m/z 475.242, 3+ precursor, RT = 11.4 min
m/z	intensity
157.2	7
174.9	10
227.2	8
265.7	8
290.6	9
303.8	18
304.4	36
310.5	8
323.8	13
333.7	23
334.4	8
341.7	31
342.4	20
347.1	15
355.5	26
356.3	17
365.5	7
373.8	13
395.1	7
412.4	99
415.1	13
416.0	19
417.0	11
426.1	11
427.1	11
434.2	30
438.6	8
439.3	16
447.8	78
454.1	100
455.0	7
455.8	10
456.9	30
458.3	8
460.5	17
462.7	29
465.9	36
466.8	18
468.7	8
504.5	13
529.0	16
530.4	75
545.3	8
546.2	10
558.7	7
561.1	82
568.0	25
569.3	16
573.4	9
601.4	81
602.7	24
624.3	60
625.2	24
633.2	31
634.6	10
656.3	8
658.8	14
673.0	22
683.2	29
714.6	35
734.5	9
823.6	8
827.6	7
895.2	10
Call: RPAM(+15.99)THLAPEER - secure
Chemical formula: C59H98N20O19S
Intensity explained: 36%
Assigned peaks: 304.4 = y(2)+, 530.4 = y(4)+, 265.7 = y(4)++, 601.4 = y(5)+, 714.6 = y(6)+, 634.6 = y(11)++, 573.4 = b(5)+, 823.6 = b(7)+, 412.4 = b(7)++, 447.8 = b(8)++, 561.1 = b(10)++, 157.2 = y(1)-H2O+

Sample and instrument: The study covers Acetobacterium wieringae and Anaerotignum neopropionicum DSM 3847. Sample details: strain: Acetobacterium wieringae strain JM + Anaerotignum neopropionicum DSM 3847; material: cell pellet; treatment: carbon monoxide with 20 mM acetate; medium: basal medium with 1 mM formate, 0.1 g/L yeast extract, 20 mM acetate, CO/N2/CO2 (50:30:20) headspace; time: day 15; extract: SDS lysate, in-gel trypsin digest; fraction: gel slice 1. Proteolytic enzyme: trypsin. Peptides were fragmented with CID and the spectra were recorded on LTQ Orbitrap. Expect fragment mass errors of up to 0.5 m/z.